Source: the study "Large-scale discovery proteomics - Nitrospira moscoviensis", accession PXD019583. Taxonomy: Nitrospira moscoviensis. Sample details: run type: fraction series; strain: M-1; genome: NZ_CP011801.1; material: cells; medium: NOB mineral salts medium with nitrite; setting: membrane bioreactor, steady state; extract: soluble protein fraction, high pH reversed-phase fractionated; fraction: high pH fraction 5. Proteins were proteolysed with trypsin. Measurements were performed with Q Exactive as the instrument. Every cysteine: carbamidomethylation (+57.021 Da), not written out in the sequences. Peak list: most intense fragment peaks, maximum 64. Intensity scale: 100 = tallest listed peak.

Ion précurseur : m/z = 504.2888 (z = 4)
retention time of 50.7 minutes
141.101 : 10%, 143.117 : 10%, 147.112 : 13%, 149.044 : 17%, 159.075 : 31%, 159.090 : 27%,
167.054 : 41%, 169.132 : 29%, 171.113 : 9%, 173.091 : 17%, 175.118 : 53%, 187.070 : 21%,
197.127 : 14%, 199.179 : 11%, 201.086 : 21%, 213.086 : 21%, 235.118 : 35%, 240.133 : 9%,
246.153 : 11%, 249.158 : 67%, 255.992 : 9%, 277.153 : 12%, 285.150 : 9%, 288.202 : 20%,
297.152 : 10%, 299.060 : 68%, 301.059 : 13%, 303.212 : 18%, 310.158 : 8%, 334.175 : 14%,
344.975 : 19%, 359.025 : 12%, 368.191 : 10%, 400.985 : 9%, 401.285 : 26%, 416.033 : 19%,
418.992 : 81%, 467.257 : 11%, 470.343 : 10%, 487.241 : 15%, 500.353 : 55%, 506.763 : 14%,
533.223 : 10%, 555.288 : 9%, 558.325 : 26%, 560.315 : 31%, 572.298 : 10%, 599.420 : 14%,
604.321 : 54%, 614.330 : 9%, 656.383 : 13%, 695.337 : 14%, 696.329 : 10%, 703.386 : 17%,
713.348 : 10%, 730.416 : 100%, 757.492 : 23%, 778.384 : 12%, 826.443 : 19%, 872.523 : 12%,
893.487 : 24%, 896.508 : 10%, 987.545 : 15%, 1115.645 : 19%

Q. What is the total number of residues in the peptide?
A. It contains 20 residues.

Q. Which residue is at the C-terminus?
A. Arginine, written R.

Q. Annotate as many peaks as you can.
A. {"175.118": "y1 +R", "288.202": "y2 +I", "401.285": "y3 +L", "500.353": "y4 +V", "599.420": "y5 +V", "757.492": "y7 +GT", "872.523": "y8 +D", "987.545": "y9 +D", "1115.645": "y10 +K", "558.325": "y10++", "656.383": "y12++ +PV", "235.118": "b2 +HP", "604.321": "b7", "703.386": "b8 +V", "487.241": "b6-H2O", "297.152": "int PGAA", "368.191": "int PGAAA", "467.257": "int PGAAAV"}

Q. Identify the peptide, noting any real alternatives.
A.
1) HPGAAAVVPVKDDGTVVLIR (confidence 0.99)

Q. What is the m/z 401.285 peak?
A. The ion observed at m/z 401.285 is y3. It represents the last 3 residues (LIR), charge 1+.

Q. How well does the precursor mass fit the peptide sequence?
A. Compared with the calculated m/z (504.2916), the error amounts to -5.5 ppm.

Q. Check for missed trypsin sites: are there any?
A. No cut occurred after K11, so the count is 1.